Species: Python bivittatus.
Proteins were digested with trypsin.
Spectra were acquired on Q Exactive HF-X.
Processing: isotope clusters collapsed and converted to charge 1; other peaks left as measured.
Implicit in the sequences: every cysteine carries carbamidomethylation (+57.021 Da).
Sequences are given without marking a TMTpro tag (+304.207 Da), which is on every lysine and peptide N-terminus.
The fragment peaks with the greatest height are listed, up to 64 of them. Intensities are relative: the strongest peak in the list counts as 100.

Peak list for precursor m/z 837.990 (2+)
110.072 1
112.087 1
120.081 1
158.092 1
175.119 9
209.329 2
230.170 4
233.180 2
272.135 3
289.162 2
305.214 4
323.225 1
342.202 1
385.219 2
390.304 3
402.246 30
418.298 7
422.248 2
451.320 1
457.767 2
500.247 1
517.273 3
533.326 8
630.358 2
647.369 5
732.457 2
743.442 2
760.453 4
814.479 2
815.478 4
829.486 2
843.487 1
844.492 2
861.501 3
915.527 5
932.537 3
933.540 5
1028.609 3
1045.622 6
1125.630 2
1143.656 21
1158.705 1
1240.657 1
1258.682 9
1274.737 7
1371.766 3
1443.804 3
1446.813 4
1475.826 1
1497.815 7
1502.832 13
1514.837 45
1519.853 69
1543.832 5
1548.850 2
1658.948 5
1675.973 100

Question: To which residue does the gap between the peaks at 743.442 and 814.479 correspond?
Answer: Observed 71.037, residue mass 71.037, matched to alanine (A).

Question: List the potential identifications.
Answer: LDNLTAILDINR (almost certain, 99%)

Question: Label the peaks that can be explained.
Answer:
112.087  immonium R-NH3
158.092  y1-NH3
175.119  y1
272.135  y2-NH3
289.162  y2
305.214  tag ion
342.202  int(ILD)
385.219  y3-NH3
390.304  a1
402.246  y3
418.298  b1
500.247  y4-NH3
517.273  y4
533.326  b2
630.358  y5
647.369  b3
732.457  a4
743.442  y6
760.453  b4
814.479  y7
843.487  b5-H2O
861.501  b5
915.527  y8
932.537  b6
1028.609  y9
1045.622  b7
1125.630  y10-NH3
1158.705  b8
1240.657  y11-NH3

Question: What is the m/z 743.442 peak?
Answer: m/z 743.442 represents y6, namely the last 6 residues (ILDINR), charge 1+.

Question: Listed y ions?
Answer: y1, y2, y3, y4, y5, y6, y7, y8 and y9.